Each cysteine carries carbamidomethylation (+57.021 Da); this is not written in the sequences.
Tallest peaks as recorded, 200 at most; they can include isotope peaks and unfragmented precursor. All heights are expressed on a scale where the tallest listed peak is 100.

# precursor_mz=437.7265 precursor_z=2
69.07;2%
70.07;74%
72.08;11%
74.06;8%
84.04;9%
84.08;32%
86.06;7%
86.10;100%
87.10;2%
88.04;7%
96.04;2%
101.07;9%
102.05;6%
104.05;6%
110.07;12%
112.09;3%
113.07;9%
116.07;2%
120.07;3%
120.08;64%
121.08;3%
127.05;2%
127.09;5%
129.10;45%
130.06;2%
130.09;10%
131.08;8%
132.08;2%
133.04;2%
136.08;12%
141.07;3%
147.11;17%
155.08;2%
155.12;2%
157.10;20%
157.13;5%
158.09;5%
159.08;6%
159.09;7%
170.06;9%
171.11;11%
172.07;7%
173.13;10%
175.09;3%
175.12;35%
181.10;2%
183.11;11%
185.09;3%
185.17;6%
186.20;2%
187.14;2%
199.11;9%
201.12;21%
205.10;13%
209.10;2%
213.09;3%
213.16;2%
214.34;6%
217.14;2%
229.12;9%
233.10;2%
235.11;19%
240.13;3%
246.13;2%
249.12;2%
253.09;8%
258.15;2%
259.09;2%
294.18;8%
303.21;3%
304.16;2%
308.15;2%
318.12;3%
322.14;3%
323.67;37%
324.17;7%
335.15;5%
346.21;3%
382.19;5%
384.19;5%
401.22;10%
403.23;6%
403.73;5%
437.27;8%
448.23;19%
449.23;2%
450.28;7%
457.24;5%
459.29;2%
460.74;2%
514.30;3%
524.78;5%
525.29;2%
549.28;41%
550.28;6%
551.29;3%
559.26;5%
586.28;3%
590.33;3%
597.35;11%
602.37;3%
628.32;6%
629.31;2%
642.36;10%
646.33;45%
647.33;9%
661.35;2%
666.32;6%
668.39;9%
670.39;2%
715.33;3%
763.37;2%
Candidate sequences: {"TMQIPER": "95%"}
Molecular formula: C36H63N11O12S; Error: +0.7 ppm; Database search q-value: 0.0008; Protein: alpha-mannosidase (DPMN_035724, A0A9D4M9P2); Protein positions: 852-858; Precursor neutral mass: 873.438 Da
Ion assignments: 70.07 [immonium P]; 74.06 [a1]; 84.04 [immonium E-H2O]; 86.10 [immonium L/I]; 87.10 [immonium L/I iso1]; 101.07 [immonium Q]; 102.05 [immonium E]; 104.05 [immonium M]; 112.09 [immonium R-NH3]; 158.09 [y1-NH3]; 175.12 [y1]; 205.10 [a2]; 233.10 [b2]; 304.16 [y2]; 384.19 [y3-NH3]; 401.22 [y3]; 514.30 [y4]; 642.36 [y5]

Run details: The origin of the sample is Dreissena polymorpha. Proteolysis: trypsin. Instrument for these spectra: Q Exactive.